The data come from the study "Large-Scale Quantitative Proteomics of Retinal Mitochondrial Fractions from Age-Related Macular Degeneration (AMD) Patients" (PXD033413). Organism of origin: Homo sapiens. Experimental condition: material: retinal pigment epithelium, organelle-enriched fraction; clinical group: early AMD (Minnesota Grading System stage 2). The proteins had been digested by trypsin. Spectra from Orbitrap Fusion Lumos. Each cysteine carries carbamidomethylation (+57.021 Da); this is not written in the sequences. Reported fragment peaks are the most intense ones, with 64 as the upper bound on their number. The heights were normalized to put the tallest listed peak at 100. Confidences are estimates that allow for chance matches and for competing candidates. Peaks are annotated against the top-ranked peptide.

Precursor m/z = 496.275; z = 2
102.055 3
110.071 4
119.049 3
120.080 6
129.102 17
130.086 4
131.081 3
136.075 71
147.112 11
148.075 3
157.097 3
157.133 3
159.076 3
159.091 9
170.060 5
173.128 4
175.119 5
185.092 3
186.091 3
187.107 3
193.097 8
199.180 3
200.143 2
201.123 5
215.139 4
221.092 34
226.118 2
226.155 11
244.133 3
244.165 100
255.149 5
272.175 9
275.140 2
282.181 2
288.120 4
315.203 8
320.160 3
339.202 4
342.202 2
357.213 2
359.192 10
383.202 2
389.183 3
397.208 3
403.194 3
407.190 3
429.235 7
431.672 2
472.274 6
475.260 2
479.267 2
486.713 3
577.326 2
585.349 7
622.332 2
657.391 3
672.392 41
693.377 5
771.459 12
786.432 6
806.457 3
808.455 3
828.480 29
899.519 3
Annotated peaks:
244.165	y2
136.075	Imm-Y
672.392	y6
221.092	b2
828.480	y8
129.102	y1-H2O
771.459	y7
147.112	y1
226.155	y2-H2O
359.192	y3
193.097	a2
429.235	internal SLID
472.274	y4
201.123	internal SL
130.086	y1-NH3
173.128	internal SL-CO
320.160	b3
157.097	internal GV
407.190	b4
389.183	b4-H2O
187.107	internal VS
342.202	internal LID
357.213	internal GVSL
Likeliest peptide: YGVSLIDPK - 99%
PTMs: none | Formula: C46H74N10O14 | Intensity explained: 72% | Backbone bonds with an ion: 8 of 8 | From protein: Unconventional myosin-VIIa (MYO7A, Q13402)